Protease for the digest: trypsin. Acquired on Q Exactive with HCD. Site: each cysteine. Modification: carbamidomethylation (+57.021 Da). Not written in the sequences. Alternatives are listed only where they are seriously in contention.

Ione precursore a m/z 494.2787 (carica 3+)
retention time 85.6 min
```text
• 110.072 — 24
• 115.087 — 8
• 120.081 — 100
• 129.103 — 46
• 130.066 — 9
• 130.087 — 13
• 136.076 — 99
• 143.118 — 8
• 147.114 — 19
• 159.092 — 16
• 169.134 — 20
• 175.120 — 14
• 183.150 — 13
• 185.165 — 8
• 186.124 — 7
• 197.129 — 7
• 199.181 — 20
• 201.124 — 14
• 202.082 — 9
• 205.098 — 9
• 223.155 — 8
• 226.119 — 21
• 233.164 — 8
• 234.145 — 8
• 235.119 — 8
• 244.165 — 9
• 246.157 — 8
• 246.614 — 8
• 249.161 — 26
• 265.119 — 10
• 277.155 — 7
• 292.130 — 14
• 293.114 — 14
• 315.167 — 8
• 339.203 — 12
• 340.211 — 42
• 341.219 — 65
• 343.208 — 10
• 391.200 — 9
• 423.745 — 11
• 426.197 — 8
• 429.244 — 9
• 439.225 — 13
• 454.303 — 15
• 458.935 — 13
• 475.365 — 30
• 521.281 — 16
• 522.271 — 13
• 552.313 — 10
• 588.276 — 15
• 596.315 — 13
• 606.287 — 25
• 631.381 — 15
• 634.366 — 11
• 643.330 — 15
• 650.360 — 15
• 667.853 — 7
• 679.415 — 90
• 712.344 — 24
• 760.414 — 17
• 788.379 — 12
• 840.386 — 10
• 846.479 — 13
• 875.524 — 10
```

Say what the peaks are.
129.103 y1-H2O
130.087 y1-NH3
136.076 imm Y
147.114 y1
244.165 y2
292.130 b2
315.167 internal-NSL
339.203 internal-PQL
340.211 y6²⁺
341.219 y3
454.303 y4
588.276 b5-H2O
606.287 b5
679.415 y6

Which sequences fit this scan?
YQNSLPVPQLPPK
Confidence: high

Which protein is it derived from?
RNA polymerase II-associated protein 1 (PAF1, P38351), residues 13 to 25.

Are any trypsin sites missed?
None were missed.

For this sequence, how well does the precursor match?
Computed m/z 494.2768, giving +3.8 ppm error.